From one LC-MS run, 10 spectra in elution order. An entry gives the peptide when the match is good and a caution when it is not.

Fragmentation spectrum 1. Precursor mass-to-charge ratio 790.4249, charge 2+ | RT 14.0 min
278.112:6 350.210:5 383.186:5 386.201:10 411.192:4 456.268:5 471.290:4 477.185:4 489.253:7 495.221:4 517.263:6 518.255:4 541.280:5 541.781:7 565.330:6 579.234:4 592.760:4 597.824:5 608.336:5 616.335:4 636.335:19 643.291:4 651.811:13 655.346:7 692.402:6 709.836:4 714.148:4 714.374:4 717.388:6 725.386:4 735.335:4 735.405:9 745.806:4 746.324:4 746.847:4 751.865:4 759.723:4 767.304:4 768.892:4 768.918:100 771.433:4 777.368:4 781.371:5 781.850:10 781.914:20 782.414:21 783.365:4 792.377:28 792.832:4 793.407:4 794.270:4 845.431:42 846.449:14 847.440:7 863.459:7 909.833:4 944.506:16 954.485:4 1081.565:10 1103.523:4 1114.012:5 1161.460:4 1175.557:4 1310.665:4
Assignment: VK[Carbamyl]DLHVGATVAPSSR
Posterior probability: 0.50
Competing matches: [Carbamyl]-VKDLHVGATVAPSSR 0.40
Too few site-determining ions to place the modification firmly.
Observed mass: 1578.835 Da
Peak annotations (top candidate): 517.263 = y5 | 616.335 = y6 +V | 717.388 = y7 +T | 845.431 = y9 +GA | 944.506 = y10 +V | 1081.565 = y11 +H | 541.280 = y11²⁺ | 597.824 = y12²⁺ +L | 655.346 = y13²⁺ +D | 386.201 = b3 +VK[Carbamyl]D | 636.335 = b5 +LH | 735.405 = b6 +V | 863.459 = b8 +GA | 846.449 = b8-NH3 | 781.914 = parent-NH3²⁺ | 541.781 = y11²⁺ M+1 | 782.414 = parent-NH3²⁺ M+1

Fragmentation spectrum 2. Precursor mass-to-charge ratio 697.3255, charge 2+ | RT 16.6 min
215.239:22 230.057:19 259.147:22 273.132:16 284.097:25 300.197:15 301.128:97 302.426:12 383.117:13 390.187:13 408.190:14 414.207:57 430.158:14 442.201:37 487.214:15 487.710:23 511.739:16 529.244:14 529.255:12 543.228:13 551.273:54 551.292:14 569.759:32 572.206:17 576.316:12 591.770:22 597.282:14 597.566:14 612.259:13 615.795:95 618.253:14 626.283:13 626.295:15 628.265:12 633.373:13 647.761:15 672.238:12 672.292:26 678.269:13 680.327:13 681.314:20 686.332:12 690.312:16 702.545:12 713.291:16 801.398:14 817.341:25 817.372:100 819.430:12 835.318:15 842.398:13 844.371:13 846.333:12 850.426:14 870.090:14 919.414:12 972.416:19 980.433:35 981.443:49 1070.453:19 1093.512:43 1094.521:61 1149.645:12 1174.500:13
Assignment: YHIYHEEFQK
Posterior probability: 0.99
Competing matches: nothing close
Mods: none | Monoisotopic mass: 1392.6463 Da | Explained intensity: 36% | Observed mass: 1392.636 Da
Peak annotations: 551.273 = y4 | 680.327 = y5 +E | 817.372 = y6 +H | 980.433 = y7 +Y | 1093.512 = y8 +I | 615.795 = y9²⁺ +H | 301.128 = b2 +YH | 414.207 = b3 +I | 972.416 = b7 | 273.132 = a2

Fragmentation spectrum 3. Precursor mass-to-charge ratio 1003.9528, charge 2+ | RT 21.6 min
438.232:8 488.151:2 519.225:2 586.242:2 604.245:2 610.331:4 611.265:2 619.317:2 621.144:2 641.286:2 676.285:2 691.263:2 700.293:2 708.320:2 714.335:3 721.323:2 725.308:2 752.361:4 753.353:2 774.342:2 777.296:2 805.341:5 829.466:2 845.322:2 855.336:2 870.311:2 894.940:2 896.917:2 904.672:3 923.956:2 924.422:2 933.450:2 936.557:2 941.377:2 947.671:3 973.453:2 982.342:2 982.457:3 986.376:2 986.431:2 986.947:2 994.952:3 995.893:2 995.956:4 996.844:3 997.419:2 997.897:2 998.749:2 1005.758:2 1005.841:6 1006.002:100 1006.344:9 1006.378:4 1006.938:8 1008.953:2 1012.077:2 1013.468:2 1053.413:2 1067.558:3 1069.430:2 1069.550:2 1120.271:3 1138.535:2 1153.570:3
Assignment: DVSQSSSYSQTEVK[Carbamyl]AYGK
Posterior probability: 0.20
Competing matches: DVSQSSSYSQTEVKAYGK[Carbamyl] 0.15
Too few site-determining ions to place the modification firmly.
Observed mass: 2005.891 Da
Peak annotations (top candidate): 438.232 = y4 | 1153.570 = y10 | 896.917 = y16²⁺ | 604.245 = b6 | 941.377 = b9 +SYS | 1069.430 = b10 +Q | 586.242 = b6-H2O | 994.952 = parent-H2O²⁺

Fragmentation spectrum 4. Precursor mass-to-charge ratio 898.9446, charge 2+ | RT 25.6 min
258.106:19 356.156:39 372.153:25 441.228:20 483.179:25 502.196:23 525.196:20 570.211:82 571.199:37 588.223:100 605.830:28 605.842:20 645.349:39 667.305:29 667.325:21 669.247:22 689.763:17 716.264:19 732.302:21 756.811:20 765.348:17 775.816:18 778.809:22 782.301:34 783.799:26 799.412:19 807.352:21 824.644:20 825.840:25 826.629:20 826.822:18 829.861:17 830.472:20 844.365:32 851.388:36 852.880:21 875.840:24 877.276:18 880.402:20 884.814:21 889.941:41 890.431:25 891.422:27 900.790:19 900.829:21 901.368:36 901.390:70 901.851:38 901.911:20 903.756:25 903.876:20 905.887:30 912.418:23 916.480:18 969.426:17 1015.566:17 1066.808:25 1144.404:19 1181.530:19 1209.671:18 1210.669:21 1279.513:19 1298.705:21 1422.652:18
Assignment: not identified
Observed mass: 1795.875 Da

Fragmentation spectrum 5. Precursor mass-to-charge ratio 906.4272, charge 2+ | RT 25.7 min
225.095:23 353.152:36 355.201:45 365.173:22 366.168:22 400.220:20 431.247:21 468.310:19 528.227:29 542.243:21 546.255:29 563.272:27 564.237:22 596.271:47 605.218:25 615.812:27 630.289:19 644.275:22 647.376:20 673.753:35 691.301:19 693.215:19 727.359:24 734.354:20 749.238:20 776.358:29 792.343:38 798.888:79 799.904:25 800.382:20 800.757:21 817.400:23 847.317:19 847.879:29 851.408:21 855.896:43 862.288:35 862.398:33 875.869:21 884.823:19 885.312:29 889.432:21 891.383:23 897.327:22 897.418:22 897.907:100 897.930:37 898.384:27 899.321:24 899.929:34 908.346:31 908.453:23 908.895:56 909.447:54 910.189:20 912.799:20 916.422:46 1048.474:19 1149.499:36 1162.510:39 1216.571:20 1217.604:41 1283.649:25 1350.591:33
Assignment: SQHSGVDIC[Carbamidomethyl]INNAGLAR
Posterior probability: 0.30
Competing matches: nothing close
Observed mass: 1810.840 Da
Peak annotations: 798.888 = y15²⁺ | 353.152 = b3 +SQH | 596.271 = b6 +SGV | 897.930 = parent-NH3²⁺

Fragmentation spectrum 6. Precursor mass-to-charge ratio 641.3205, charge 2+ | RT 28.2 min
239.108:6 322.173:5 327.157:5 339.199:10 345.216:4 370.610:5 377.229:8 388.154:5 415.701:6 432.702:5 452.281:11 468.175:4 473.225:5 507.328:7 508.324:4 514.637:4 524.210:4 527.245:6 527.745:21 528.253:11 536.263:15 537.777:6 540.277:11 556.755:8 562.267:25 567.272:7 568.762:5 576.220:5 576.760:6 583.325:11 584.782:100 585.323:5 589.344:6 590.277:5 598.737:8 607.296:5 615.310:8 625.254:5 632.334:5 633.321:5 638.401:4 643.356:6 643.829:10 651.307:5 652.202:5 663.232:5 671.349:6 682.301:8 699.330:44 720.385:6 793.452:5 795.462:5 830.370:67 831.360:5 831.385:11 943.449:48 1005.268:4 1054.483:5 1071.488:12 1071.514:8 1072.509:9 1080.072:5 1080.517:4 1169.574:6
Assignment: LPQIMHGC[Carbamidomethyl]GIR
Posterior probability: 0.99
Competing matches: nothing close
Mods: carbamidomethylation on C8 | Monoisotopic mass: 1280.6482 Da | Explained intensity: 60% | Observed mass: 1280.626 Da
Peak annotations: 345.216 = y3 +GIR | 562.267 = y5 +GC[Carbamidomethyl] | 699.330 = y6 +H | 830.370 = y7 +M | 943.449 = y8 +I | 1071.514 = y9 +Q | 536.263 = y9²⁺ | 584.782 = y10²⁺ +P | 339.199 = b3 +LPQ | 452.281 = b4 +I | 583.325 = b5 +M | 720.385 = b6 +H | 682.301 = y6-NH3 | 1054.483 = y9-NH3 | 527.745 = y9-NH3²⁺ | 322.173 = b3-NH3 | 632.334 = parent-H2O²⁺ | 607.296 = internal PQIMH | 1072.509 = y9 M+1

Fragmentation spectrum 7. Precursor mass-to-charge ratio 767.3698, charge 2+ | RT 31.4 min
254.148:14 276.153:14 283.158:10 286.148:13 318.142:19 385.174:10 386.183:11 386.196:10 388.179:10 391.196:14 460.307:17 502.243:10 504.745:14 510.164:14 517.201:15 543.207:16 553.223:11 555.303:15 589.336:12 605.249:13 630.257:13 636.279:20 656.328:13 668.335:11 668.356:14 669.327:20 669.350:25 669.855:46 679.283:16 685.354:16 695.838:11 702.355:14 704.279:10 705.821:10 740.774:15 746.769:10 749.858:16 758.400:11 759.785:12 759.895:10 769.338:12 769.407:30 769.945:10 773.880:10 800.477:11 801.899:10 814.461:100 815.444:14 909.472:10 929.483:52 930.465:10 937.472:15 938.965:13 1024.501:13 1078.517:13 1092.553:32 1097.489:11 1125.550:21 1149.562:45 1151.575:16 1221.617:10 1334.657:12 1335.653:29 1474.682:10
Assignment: AQNAGYDPQETLVK
Posterior probability: 0.90
Competing matches: nothing close
Mods: none | Monoisotopic mass: 1532.7471 Da | Explained intensity: 27% | Observed mass: 1532.725 Da
Peak annotations: 460.307 = y4 | 814.461 = y7 +PQE | 929.483 = y8 +D | 1092.553 = y9 +Y | 1149.562 = y10 +G | 1334.657 = y12 +NA | 385.174 = b4 | 286.148 = a3 | 668.356 = internal PQETLV

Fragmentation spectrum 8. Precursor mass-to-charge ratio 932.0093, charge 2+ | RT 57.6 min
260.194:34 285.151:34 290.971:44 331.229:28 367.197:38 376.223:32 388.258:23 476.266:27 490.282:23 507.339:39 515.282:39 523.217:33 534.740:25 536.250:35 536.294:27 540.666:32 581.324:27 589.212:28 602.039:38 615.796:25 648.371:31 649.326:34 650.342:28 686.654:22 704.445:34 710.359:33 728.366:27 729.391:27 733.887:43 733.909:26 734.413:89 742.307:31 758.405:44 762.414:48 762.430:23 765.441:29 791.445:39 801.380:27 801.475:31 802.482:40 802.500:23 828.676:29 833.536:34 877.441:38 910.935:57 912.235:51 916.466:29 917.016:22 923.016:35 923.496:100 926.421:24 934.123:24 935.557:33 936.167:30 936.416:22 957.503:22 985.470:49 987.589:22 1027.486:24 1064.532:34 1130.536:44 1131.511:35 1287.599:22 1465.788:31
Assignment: NLGLNHLDSVPTTLGALK
Posterior probability: 0.60
Competing matches: nothing close
Observed mass: 1862.004 Da
Peak annotations: 260.194 = y2 +LK | 331.229 = y3 +A | 388.258 = y4 +G | 1465.788 = y14 | 285.151 = b3 +NLG | 649.326 = b6 +LNH | 762.430 = b7 +L | 877.441 = b8 +D | 729.391 = b14-H2O²⁺ | 758.405 = b15-NH3²⁺ | 923.016 = parent-H2O²⁺ | 923.496 = parent-NH3²⁺

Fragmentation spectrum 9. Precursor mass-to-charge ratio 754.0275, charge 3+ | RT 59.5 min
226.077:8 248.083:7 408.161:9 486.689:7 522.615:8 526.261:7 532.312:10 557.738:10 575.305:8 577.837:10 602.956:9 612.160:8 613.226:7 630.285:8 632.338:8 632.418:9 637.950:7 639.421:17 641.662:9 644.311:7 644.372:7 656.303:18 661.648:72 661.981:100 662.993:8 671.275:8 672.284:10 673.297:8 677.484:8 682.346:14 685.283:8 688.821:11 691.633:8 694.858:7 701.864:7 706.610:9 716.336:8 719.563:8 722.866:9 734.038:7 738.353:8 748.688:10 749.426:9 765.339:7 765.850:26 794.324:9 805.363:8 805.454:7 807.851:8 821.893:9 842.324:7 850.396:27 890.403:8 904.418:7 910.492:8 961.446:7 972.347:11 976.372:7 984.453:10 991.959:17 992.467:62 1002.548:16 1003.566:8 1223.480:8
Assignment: LYPWGIVEVENPGHC[Carbamidomethyl]DFVK with an M+1 precursor
Posterior probability: 0.40
Competing matches: LYPWGIVEVEN[Deamidated]PGHC[Carbamidomethyl]DFVK 0.05
Either deamidation, or the instrument picked a heavier isotope.
Observed mass: 2259.061 Da (M+1 peak)
Peak annotations (top candidate): 805.363 = y6 | 821.893 = y14²⁺ | 850.396 = y15²⁺ +G | 991.959 = y17²⁺ +PW | 661.648 = y17³⁺ | 661.981 = y17³⁺ M+1 | 992.467 = y17²⁺ M+1

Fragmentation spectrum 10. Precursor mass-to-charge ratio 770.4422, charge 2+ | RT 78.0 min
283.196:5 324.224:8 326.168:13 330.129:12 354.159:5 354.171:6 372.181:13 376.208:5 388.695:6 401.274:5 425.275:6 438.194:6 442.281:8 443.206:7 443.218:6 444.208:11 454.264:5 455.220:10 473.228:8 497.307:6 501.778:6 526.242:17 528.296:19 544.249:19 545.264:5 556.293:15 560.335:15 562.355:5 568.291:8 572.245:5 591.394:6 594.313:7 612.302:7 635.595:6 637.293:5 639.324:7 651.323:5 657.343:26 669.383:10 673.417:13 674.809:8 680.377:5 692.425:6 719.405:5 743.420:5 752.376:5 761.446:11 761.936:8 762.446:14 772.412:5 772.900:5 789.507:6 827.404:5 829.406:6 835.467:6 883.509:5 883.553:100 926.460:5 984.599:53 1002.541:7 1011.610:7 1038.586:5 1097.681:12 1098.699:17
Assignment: LAEELTPLILATQK
Posterior probability: 0.90
Competing matches: nothing close
Mods: none | Monoisotopic mass: 1538.8920 Da | Explained intensity: 50% | Observed mass: 1538.870 Da
Peak annotations: 560.335 = y5 | 673.417 = y6 +I | 883.553 = y8 +PL | 442.281 = y8²⁺ | 984.599 = y9 +T | 1097.681 = y10 +L | 443.206 = b4 | 556.293 = b5 +L | 657.343 = b6 +T | 669.383 = y12-H2O²⁺ | 639.324 = b6-H2O | 528.296 = a5 | 761.446 = parent-H2O²⁺ | 761.936 = parent-NH3²⁺ | 324.224 = internal PLI | 330.129 = internal AEE | 425.275 = internal LTPL

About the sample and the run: The study asks how antifreeze protein III (AFP III) protects cynomolgus macaque sperm during cryopreservation. Sperm proteomes of three groups were compared: fresh sperm, sperm frozen-thawed without AFP III, and sperm frozen-thawed with 0.1 µg/ml AFP III. Washed sperm were sonicated in lysis buffer, and protein was quantified by BCA and digested with trypsin. Peptides were separated on a 25 cm C18 column with a nanoElute UHPLC and analysed label-free on a timsTOF Pro in PASEF mode. Recorded for this sample: organism: Macaca fascicularis; material: sperm. Proteins were subjected to digestion with trypsin. Measured on timsTOF Pro.